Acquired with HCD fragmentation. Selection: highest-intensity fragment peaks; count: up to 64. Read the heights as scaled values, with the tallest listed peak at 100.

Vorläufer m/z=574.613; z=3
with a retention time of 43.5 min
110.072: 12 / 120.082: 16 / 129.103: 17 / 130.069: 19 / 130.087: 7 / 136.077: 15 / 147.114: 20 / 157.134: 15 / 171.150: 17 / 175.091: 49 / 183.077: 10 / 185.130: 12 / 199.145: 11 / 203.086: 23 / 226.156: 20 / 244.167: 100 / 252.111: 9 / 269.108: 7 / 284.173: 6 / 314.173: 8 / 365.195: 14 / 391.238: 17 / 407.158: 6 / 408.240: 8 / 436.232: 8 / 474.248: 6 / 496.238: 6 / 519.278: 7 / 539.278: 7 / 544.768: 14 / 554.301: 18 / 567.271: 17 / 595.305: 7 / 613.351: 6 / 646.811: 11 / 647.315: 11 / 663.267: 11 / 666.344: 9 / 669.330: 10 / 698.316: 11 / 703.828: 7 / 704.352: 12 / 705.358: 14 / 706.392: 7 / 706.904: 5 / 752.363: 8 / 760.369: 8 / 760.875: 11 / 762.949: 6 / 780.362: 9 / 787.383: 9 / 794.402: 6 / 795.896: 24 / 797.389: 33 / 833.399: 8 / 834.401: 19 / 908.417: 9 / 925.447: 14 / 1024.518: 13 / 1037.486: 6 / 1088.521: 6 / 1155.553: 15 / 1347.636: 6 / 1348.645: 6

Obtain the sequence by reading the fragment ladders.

At charge 3+, a precursor m/z of 574.613 gives a neutral mass of 1720.817 Da.

Beginning at water plus a proton (19.018), read the y ions from the C-terminus:
y1 147.114: +128.096 = K
y2 244.167: +97.053 = P
y3 391.238: +147.071 = F
y4 554.301: +163.063 = Y
y5 669.330: +115.029 = D
y 1024.518: +355.188 = an open gap
y 1155.553: +131.035 = M
Step from the final y ion to the whole peptide (MH+): 566.27 = an open gap

From the N-terminus, the b series, with one proton (1.007) as its origin:
b2 203.086: +202.079 = a gap that fits A + M, or D + S, or T + T (order open)
b 567.271: +364.185 = an open gap
b 698.316: +131.045 = M
b 797.389: +99.073 = V
b 925.447: +128.058 = Q

Across the two ladders, b 925.447 to the complement of y 669.330: 128.05 = Q

Together the steps give <202.079><364.185>MVQQDYFPK, with each open stretch written as its mass.

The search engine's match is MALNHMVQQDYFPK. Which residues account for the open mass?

202.079: MA, 202.078 by calculation
364.185: LNH, 364.186 by calculation
Whole peptide: calculated 1720.807 Da, measured 1720.817.

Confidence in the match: high, 99%
Interpreted peaks:
Imm-H	110.072
Imm-F	120.082
y1-H2O	129.103
y1-NH3	130.087
Imm-Y	136.077
y1	147.114
AL-CO internal	157.134
a2	175.091
AL internal	185.130
b2	203.086
y2-H2O	226.156
y2	244.167
NH internal	252.111
HM internal	269.108
LNH internal	365.195
y3	391.238
QDY internal	407.158
ALNH internal	436.232
LNHM internal	496.238
a5	539.278
y4	554.301
b5	567.271
y10++	646.811
y10++ iso1	647.315
y5	669.330
b6	698.316
y11++	703.828
y12++	760.369
y12++ iso1	760.875
b7-NH3	780.362
y13-NH3++	787.383
y13++	795.896
b7	797.389
b8-NH3	908.417
b8	925.447
y8	1024.518
y9	1155.553